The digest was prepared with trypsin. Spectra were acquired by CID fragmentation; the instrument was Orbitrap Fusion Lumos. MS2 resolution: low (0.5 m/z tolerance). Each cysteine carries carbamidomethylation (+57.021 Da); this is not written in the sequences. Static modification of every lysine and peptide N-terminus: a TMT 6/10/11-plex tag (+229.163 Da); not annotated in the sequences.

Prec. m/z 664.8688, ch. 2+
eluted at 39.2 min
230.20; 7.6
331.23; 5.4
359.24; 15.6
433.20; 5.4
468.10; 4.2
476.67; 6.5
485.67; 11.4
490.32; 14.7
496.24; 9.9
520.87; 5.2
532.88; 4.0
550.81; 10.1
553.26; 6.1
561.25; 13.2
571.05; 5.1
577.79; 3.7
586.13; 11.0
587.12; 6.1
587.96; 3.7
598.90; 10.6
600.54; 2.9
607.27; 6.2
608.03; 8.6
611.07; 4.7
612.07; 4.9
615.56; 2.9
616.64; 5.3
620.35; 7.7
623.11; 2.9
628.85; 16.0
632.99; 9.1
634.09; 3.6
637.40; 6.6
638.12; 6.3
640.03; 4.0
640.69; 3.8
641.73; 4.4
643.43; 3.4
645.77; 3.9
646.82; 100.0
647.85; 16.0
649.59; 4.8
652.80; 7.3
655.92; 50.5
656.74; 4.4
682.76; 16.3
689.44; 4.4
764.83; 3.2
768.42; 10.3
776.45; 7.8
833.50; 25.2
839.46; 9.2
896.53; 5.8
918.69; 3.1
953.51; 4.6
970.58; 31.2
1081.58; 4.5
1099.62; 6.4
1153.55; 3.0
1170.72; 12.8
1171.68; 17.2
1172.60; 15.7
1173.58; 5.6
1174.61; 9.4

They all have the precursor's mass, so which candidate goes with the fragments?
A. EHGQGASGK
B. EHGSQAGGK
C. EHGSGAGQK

Answer: B (EHGSQAGGK). b and y ions matched in the spectrum: 10 for A, 16 for B and 12 for C.

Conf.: 99%
Peak identities:
y2 433.20
y3 490.32
y4 561.25
y5 689.44
y6 776.45
y7 833.50
y8 970.58
y8++ 485.67
b1 359.24
b2 496.24
b3 553.26
b5 768.42
b6 839.46
b7 896.53
a1 331.23
precursor-H2O++ 655.92